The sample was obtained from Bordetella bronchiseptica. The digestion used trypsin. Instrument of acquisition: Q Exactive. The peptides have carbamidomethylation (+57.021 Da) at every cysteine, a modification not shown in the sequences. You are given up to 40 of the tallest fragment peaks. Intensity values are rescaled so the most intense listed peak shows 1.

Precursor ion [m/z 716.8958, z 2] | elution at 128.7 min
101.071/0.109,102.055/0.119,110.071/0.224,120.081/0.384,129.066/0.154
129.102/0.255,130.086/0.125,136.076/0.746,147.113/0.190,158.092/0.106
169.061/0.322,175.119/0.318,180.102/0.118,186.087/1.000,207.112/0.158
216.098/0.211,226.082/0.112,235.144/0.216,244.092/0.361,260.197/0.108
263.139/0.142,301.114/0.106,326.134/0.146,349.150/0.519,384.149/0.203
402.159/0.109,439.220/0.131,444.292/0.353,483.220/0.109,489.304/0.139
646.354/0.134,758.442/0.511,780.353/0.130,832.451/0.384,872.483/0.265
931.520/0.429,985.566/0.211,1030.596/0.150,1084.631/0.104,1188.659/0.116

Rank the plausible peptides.
1. GQYVLNPTATQLK: 99%

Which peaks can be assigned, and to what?
147.113 -> y1 | 260.197 -> y2 | 489.304 -> y4 | 758.442 -> y7 | 872.483 -> y8 | 985.566 -> y9 | 1084.631 -> y10 | 186.087 -> b2 | 349.150 -> b3 | 129.102 -> y1-H2O | 130.086 -> y1-NH3 | 169.061 -> b2-NH3 | 158.092 -> a2 | 235.144 -> internal-YV-CO | 263.139 -> internal-YV | 101.071 -> imm. Q | 136.076 -> imm. Y

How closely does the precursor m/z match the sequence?
Theory gives m/z 716.8934; the error is then +3.4 ppm.

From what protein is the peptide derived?
Polyribonucleotide nucleotidyltransferase (pnp, Q7WCQ0), residues 159 to 171.

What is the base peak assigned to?
The ion at m/z 186.087 is b2, corresponding to the first 2 residues (GQ), charge 1+.